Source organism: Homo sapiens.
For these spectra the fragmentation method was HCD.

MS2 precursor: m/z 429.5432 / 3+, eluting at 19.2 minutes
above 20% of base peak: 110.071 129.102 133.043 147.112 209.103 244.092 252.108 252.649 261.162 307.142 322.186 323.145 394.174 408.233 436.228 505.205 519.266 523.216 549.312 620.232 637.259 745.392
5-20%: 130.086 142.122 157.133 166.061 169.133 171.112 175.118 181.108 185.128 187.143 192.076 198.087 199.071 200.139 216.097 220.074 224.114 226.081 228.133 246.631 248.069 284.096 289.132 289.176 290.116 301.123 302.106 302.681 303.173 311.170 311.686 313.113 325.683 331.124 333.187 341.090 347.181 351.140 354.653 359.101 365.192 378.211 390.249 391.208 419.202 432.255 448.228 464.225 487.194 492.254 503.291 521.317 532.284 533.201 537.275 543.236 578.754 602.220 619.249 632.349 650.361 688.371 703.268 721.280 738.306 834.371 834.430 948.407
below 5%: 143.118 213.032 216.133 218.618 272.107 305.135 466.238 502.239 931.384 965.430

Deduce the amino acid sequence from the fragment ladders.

The neutral mass of the precursor (m/z 429.5432, 3+) is 1285.608 Da.

The y-ion series, read from the C-terminus, with a start of 19.018 (water plus a proton):
y1 147.112: +128.094 = K
y2 307.142: +160.030 = C(+57.02)
y3 394.174: +87.032 = S
y4 523.216: +129.042 = E
y5 637.259: +114.043 = N
y6 738.306: +101.047 = T
y8 965.430: +227.124 = maybe A + R, or L/I + N, or Q + V; order not shown
Remaining mass between the last y ion and MH+: 321.19 = residues left unassigned

b ions read from the N-terminal end; the starting point is a proton (1.007):
b2 185.128: +184.121 = maybe A + L/I; order not shown
b3 322.186: +137.058 = H
b4 436.228: +114.042 = N
b5 549.312: +113.084 = L/I
b6 650.361: +101.049 = T

These steps get as far as {184.121}HNLTNESC(cam)K, leaving the gaps open. Any L could be I.

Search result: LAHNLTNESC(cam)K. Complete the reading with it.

- LA: calculated 184.121, observed 184.121
The whole peptide comes to 1285.608 Da, against 1285.608 measured.

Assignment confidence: 0.99
Ion assignments: imm(H) 110.071, y1-H2O 129.102, y1-NH3 130.086, imm(C(cam)) 133.043, y1 147.112, a2 157.133, internal-AH-CO 181.108, b2 185.128, internal-TN-H2O 198.087, internal-NL-CO 200.139, internal-AH 209.103, internal-TN 216.097, b4²⁺ 218.618, internal-SC(cam)-CO 220.074, internal-HN-CO 224.114, internal-NE-H2O 226.081, internal-NL 228.133, internal-NE 244.092, internal-SC(cam) 248.069, internal-HN 252.108, y2-H2O 289.132, y2-NH3 290.116, y2 307.142, internal-NES-H2O 313.113, b3 322.186, internal-AHN 323.145, b6²⁺ 325.683, internal-NES 331.124, internal-HNL 365.192, y3 394.174, a4 408.233, b4-NH3 419.202, b4 436.228, internal-HNLT 466.238, y4-H2O 505.205, a5 521.317, y4 523.216, b5-NH3 532.284, y9-NH3²⁺ 543.236, b5 549.312, y10-NH3²⁺ 578.754, y5-H2O 619.249, y5-NH3 620.232, b6-H2O 632.349, y5 637.259, b6 650.361, y6-NH3 721.280, y6 738.306, y8-NH3 948.407, y8 965.430